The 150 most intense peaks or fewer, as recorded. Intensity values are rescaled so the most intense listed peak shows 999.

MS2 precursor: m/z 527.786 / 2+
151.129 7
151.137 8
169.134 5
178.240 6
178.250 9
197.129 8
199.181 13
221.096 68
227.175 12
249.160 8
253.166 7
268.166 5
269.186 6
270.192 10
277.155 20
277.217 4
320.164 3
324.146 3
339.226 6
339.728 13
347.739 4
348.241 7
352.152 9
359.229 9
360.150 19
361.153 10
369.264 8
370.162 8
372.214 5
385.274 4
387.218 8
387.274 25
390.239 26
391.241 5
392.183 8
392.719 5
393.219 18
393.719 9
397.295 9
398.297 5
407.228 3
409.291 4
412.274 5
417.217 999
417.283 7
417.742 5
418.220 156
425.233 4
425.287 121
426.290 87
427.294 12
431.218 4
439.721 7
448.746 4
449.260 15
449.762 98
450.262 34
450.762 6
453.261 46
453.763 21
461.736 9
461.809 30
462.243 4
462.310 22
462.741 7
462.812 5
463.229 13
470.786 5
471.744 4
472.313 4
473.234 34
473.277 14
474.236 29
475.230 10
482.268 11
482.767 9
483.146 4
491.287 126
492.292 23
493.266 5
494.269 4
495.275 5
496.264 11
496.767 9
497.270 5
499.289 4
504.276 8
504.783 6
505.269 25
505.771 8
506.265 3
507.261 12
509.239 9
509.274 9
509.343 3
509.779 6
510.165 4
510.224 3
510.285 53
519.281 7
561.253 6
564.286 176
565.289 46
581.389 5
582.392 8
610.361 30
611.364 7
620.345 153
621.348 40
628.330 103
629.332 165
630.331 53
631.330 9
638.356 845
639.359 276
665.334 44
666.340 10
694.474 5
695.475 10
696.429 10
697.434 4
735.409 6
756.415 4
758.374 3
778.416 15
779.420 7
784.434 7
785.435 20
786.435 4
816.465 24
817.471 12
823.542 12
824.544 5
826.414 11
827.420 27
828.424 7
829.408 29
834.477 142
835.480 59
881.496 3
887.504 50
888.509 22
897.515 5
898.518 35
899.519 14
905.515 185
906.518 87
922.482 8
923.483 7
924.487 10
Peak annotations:
mz,ion
221.10,y2
320.16,y3
417.22,y4
564.29,y5
665.33,y6
778.42,y7
277.16,b2
390.24,b3
491.29,b4
638.36,b5
735.41,b6
834.48,b7
905.52,b8
473.28,b4-H2O
620.35,b5-H2O
816.47,b7-H2O
887.50,b8-H2O
249.16,a2
610.36,a5
169.13,internal PV-CO
197.13,internal PV
268.17,internal PVA
391.24,b3 isotope
418.22,y4 isotope
492.29,b4 isotope
565.29,y5 isotope
611.36,a5 isotope
621.35,b5-H2O isotope
639.36,b5 isotope
666.34,y6 isotope
779.42,y7 isotope
817.47,b7-H2O isotope
835.48,b7 isotope
888.51,b8-H2O isotope
906.52,b8 isotope
Candidates, best first:
  IYLTFPVAM, firm
Mods: none | Calculated monoisotopic mass: 1053.5569 Da | Matched intensity: 68% | Bonds covered: 7 of 8 | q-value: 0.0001 | Observed mass: 1053.557 Da | Residues whose order the peaks leave open: I1-Y2

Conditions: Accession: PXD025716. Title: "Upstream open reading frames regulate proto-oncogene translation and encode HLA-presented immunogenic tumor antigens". organism=Homo sapiens. HLA class I immunoaffinity purification with pan-HLA antibody W6/32 from CD34-enriched progenitor cells; peptides separated on 25 cm PepMap nano-LC column, 90 min gradient, Orbitrap Fusion Lumos, data-dependent top-speed CID, m/z 400–650. Sample conditions: material: CD34-enriched hematopoietic progenitor cells from mobilized blood; clinical group: benign (no hematological malignancy); extract: HLA class I peptides (W6/32 immunoaffinity); method: nano-LC-MS/MS, Orbitrap Fusion Lumos, CID, positive. Protease: none. The data were collected using CID fragmentation.